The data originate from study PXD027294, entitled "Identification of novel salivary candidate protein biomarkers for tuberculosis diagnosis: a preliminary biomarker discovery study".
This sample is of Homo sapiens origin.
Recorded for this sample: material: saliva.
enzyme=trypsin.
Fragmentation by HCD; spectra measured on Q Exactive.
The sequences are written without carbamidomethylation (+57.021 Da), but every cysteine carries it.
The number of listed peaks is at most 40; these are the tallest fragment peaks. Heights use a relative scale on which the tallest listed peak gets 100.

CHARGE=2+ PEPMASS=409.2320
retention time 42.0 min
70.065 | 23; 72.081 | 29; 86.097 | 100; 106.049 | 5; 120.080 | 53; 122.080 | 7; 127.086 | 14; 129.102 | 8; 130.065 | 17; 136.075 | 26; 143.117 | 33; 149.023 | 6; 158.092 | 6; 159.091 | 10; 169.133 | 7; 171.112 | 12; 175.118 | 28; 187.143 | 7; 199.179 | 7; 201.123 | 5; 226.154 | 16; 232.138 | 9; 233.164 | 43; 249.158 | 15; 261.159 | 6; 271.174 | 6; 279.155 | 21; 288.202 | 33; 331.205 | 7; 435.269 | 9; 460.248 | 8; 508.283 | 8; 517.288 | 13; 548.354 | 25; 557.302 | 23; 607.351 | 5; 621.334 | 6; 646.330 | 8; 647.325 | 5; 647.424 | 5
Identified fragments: 175.118: y1, 288.202: y2, 460.248: y4, 557.302: y5, 279.155: y5²⁺, 261.159: b2, 158.092: y1-NH3, 271.174: y2-NH3, 233.164: a2, 70.065: immonium P, 86.097: immonium L/I, 120.080: immonium F
Best match: LFPGDLR, very likely, 90%
Modifications: none; Chemical formula: C38H60N10O10; Precursor error: +0.1 ppm; Explained intensity: 52%; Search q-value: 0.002; Protein match: Matrix metalloproteinase-9 (MMP9, P14780); Species: Homo sapiens; Precursor neutral mass: 816.449 Da